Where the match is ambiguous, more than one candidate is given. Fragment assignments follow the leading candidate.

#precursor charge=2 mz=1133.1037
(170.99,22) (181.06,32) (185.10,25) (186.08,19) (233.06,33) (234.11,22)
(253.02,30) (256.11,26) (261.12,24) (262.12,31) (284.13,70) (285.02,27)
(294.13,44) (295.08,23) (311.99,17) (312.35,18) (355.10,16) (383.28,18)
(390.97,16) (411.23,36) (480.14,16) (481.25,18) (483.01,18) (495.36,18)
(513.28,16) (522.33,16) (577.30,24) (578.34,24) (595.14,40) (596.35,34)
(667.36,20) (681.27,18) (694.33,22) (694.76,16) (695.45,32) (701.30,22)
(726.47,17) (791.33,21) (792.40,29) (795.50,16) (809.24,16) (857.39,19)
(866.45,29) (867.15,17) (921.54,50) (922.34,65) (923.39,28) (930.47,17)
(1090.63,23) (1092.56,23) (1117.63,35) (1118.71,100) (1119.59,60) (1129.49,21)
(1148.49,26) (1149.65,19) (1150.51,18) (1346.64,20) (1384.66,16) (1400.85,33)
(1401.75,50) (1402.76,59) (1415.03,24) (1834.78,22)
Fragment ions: {"y2 +FS": 253.02, "y6": 667.36, "y10": 1148.49, "b2 +FI": 261.12, "b4 +C[Carbamidomethyl]T": 522.33, "b8": 921.54, "b10 +PV": 1117.63, "b12 +PW": 1400.85, "b7-NH3": 791.33, "a2": 233.06, "y10 isotope": 1149.65}
Plausible peptides: {"FIC[Carbamidomethyl]TTGKLPVPWPTLVTTFS": "70%"}

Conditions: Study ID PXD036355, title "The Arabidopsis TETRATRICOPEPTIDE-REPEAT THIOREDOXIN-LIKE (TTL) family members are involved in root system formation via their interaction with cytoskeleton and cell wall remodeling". Taxon: Arabidopsis thaliana. Sample details: material: seedlings (2-week-old); extract: anti-GFP immunoprecipitate. The peptides come from proteins digested with trypsin. Instrument: Orbitrap Fusion. Fragment m/z values are accurate only to about 0.5.